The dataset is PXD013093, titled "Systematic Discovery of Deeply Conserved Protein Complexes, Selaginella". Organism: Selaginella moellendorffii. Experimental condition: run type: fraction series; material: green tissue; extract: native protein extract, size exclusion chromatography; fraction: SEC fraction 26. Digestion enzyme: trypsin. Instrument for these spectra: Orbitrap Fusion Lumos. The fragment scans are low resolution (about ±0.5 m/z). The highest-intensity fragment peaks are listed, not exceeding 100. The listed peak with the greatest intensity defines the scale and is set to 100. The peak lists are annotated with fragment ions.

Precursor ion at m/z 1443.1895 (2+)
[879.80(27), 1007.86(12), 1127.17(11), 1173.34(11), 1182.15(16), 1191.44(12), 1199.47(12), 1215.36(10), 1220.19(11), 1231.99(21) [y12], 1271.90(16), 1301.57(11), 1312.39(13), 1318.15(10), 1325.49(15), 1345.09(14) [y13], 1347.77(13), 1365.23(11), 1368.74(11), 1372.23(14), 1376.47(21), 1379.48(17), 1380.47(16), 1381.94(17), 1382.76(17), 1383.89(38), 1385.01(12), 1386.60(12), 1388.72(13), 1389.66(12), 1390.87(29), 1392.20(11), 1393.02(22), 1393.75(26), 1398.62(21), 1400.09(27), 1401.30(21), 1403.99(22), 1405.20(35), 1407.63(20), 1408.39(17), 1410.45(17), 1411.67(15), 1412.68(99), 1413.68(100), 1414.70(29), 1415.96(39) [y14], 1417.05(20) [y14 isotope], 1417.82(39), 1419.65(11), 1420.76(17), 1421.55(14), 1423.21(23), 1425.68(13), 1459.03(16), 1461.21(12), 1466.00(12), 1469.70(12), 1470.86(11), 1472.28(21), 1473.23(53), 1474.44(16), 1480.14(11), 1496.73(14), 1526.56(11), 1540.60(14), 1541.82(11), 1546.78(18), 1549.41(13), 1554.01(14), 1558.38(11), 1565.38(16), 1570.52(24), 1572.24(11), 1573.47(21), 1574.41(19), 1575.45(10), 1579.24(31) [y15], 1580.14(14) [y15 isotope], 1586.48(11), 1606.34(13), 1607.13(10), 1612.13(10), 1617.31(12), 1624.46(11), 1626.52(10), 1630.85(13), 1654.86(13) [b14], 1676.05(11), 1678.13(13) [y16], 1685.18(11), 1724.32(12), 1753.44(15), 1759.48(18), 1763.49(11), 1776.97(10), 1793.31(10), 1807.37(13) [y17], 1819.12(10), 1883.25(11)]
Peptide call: VDESEFEENEVYAIDIVTSTGEGKPK (0.90)
Precursor mass error: +4.9 ppm
Matched intensity: 10%
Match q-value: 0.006